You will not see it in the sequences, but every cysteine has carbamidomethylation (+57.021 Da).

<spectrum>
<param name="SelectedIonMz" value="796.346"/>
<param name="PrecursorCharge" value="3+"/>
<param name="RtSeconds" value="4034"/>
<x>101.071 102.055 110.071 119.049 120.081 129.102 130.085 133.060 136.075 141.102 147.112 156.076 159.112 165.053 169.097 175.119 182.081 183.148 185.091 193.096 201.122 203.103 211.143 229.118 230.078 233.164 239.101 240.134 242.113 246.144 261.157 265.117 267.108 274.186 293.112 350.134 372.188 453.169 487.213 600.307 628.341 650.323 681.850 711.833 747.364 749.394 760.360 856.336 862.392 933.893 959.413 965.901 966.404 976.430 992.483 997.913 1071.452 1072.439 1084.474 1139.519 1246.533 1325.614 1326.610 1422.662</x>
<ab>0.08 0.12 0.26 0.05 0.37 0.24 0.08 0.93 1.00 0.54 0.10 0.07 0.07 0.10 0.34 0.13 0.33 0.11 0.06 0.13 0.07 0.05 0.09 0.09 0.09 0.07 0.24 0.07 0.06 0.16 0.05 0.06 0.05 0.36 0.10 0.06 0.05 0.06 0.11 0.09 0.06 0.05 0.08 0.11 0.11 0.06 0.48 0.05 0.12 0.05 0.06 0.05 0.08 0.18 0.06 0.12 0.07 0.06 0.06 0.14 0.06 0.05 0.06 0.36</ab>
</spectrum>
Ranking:
#1 KENDLFDNYM[Oxidation]QQDAHEFLN [0.99]
Mods: oxidation on M10
Elemental formula: C103H147N27O37S
Calculated monoisotopic mass: 2386.0172 Da
Matched intensity: 46%
Backbone bonds with an ion: 9 of 18
Source protein: Ubiquitin carboxyl-terminal hydrolase 46 (USP46, P62068)
Species: Homo sapiens
Precursor neutral mass: 2386.016 Da
Specificity: one end was not made by the enzyme
Order taken from the database: K1-N3, Y9-E16
Annotation:
| m/z | ion |
|---|---|
| 101.071 | imm Q |
| 102.055 | imm E |
| 110.071 | imm H |
| 120.081 | imm F |
| 133.060 | y1 |
| 136.075 | imm Y |
| 229.118 | y2-NH3 |
| 230.078 | internal-ND |
| 233.164 | internal-LF-CO |
| 240.134 | b2-H2O |
| 246.144 | y2 |
| 261.157 | internal-LF |
| 267.108 | internal-HE |
| 372.188 | b3 |
| 453.169 | internal-DAHE |
| 487.213 | b4 |
| 600.307 | b5 |
| 747.364 | b6 |
| 856.336 | b14-NH3^2 |
| 862.392 | b7 |
| 959.413 | b8-NH3 |
| 976.430 | b8 |
| 997.913 | b16^2 |
| 1071.452 | b17^2 |
| 1084.474 | y9-NH3 |

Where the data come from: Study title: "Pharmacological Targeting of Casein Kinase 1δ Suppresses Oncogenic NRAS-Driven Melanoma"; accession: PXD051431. The sample analysed here came from Homo sapiens. Digestion was done with trypsin. Instrument: Q Exactive (fragmentation by HCD).